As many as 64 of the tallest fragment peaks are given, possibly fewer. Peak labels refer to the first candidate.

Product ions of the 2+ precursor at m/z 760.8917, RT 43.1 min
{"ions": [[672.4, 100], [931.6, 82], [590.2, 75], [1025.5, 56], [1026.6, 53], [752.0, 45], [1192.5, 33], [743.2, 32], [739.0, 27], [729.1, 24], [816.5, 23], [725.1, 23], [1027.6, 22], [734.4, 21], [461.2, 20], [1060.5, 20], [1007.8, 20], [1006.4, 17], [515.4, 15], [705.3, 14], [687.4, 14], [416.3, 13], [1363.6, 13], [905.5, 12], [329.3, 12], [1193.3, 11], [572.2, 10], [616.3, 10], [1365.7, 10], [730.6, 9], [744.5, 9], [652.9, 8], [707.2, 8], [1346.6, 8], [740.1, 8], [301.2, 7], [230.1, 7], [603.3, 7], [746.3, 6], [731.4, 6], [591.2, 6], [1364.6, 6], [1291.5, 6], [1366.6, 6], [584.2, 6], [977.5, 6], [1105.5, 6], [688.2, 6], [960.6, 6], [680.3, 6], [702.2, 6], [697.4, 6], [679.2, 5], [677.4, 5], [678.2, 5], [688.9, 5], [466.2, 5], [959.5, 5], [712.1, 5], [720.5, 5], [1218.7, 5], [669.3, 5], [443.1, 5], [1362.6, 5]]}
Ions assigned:
a1	301.2
b1	329.3
b2	416.3
y4	461.2
b3	515.4
y5-H2O	572.2
y5	590.2
y5 iso1	591.2
b4	616.3
b5-H2O	669.3
b5	687.4
y6	705.3
precursor-H2O++	752.0
b6	816.5
y8	905.5
b7	931.6
y9	1006.4
b8	1060.5
y10	1105.5
y11	1192.5
y11 iso1	1193.3
b10	1218.7
b11	1346.6
Best hit: [+229.1629]-VSVTAEDEGTQR, probability 99%
Modifications: a TMT 6/10/11-plex tag on the N-terminus
Explained intensity: 45%
Bond coverage: 10 of 11
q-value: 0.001
Protein match: Intercellular adhesion molecule 1 (ICAM1, P05362)
Organism: Homo sapiens
Neutral mass: 1519.769 Da
Cleavage: one end was not made by the enzyme
Order not shown by the fragments: G9-T10

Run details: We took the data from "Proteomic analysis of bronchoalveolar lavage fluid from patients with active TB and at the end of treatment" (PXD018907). The sample comes from Homo sapiens. Exploratory study of the host proteome in bronchoalveolar lavage fluid supernatant from tuberculosis patients, comparing active pretreatment TB cases with clinically cured patients at the end of standard 6-month therapy (one of whom later relapsed). All ten patient samples were multiplexed in a single TMT 10-plex set and fractionated into 10 fractions before LC-MS. The sample: material: bronchoalveolar lavage fluid supernatant; mixed groups: active TB pretreatment and end of treatment in one TMT set; extract: albumin and IgG depleted, C18 StageTip fractionated peptides; fraction: fraction 1. Peptides were generated by digestion with trypsin. These are CID spectra acquired on Orbitrap Fusion Lumos. Fragment masses are of low resolution, good to about 0.5 m/z.